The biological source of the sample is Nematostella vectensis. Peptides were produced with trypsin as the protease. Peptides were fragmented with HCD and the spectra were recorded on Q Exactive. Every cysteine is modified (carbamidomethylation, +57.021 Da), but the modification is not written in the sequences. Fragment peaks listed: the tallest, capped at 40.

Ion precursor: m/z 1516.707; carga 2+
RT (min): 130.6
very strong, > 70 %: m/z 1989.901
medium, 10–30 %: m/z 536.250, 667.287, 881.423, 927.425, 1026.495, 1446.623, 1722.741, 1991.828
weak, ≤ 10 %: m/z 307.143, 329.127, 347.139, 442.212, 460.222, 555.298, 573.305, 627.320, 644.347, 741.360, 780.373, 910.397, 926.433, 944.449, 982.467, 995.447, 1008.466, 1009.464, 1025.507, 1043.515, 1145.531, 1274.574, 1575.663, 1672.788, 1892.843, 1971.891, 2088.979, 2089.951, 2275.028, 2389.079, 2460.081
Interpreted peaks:
307.143	y2 +CK
536.250	y4 +TQ
667.287	y5 +M
780.373	y6 +L
881.423	y7 +T
982.467	y8 +T
1145.531	y9 +Y
1274.574	y10 +E
1446.623	y12 +GD
1575.663	y13 +E
1722.741	y14 +F
1892.843	y16 +GL
1989.901	y17 +P
995.447	y17++
2088.979	y18 +V
2275.028	y20 +GE
2389.079	y21 +N
2460.081	y22 +A
347.139	b3 +MNT
460.222	b4 +L
573.305	b5 +L
644.347	b6 +A
944.449	b9 +NGE
1043.515	b10 +V
1971.891	y17-H2O
329.127	b3-H2O
442.212	b4-H2O
555.298	b5-H2O
627.320	b6-NH3
741.360	b7-NH3
926.433	b9-H2O
927.425	b9-NH3
1025.507	b10-H2O
1026.495	b10-NH3
Suggested sequence: MNTLLANGEVPGLFEGDEYTTLMTQCK 98%
PTMs: only the fixed ones
Theoretical neutral mass: 3031.3977 Da
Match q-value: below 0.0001
Protein's organism: Nematostella vectensis
Neutral mass: 3031.399 Da